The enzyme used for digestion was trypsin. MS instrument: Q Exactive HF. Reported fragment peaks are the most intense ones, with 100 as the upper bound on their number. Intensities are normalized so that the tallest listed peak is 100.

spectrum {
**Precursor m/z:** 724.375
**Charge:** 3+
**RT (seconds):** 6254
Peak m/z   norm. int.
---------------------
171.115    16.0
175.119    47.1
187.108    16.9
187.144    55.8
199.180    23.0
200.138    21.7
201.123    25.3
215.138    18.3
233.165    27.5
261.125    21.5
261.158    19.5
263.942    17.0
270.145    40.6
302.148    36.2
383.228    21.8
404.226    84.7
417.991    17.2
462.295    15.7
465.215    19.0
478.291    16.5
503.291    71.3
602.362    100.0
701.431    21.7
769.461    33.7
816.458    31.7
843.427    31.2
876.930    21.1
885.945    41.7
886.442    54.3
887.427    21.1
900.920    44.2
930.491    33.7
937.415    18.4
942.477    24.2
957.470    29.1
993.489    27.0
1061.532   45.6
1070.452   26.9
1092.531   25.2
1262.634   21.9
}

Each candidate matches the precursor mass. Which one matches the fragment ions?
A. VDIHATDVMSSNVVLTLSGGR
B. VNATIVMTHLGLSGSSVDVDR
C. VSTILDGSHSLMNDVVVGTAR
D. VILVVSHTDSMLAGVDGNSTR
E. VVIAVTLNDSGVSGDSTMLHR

C
Matched fragment ions of the b and y series: 1 for A, 1 for B, 11 for C, 1 for D and 1 for E.

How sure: 99%
What each peak is: 602.362 = y6, 404.226 = y4, 503.291 = y5, 187.144 = internal TI-CO, 886.442 = y17(2+) isotope, 175.119 = y1, 1061.532 = y10, 885.945 = y17(2+), 270.145 = b3-H2O, 930.491 = y9, 816.458 = y8, 201.123 = internal SL, 942.477 = y18(2+), 383.228 = b4-H2O, 701.431 = y7, 876.930 = y17-H2O(2+), 215.138 = internal TI, 187.108 = b2